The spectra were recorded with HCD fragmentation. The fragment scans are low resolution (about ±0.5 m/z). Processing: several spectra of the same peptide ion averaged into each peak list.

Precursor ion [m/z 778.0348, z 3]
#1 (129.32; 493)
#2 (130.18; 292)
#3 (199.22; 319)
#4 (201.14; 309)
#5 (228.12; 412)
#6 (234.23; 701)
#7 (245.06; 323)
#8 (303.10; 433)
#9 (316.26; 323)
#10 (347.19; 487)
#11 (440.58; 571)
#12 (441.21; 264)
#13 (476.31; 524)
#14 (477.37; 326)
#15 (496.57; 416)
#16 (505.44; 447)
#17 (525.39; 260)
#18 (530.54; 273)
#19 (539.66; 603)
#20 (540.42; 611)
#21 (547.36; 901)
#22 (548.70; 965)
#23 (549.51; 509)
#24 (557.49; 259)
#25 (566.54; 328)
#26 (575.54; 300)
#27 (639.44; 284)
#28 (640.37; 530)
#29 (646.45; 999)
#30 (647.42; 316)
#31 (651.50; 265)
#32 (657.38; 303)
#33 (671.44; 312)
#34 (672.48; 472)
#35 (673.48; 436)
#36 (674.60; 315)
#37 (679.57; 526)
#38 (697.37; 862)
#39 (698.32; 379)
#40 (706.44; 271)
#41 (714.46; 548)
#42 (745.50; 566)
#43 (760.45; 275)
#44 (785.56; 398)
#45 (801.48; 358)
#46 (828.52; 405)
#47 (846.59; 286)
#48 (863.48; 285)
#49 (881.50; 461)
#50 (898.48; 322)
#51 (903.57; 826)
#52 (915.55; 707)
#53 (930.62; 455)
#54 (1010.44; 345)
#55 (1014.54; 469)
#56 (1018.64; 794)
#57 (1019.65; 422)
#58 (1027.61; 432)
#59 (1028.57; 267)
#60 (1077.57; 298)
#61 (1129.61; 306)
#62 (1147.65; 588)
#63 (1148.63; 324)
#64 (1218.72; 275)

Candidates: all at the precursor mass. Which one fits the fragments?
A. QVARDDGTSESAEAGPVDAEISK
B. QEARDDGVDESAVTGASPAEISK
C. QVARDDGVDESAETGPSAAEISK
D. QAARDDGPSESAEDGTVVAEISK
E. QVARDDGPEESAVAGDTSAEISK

Select D (QAARDDGPSESAEDGTVVAEISK). The b and y ions that match come to 11 for A, 7 for B, 6 for C, 16 for D and 10 for E.

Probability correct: 99%
Annotation:
234.23  y_2+
347.19  y_3+
476.31  y_4+
547.36  y_5+
646.45  y_6+
745.50  y_7+
846.59  y_8+
903.57  y_9+
1018.64  y_10+
1147.65  y_11+
1218.72  y_12+
657.38  b_6+
714.46  b_7+
898.48  b_9+
1027.61  b_10+
525.39  b_5-NH3+
639.44  b_6-H2O+
706.44  b_14-H2O++
647.42  y_6+ iso1
1019.65  y_10+ iso1
1028.57  b_10+ iso1
1148.63  y_11+ iso1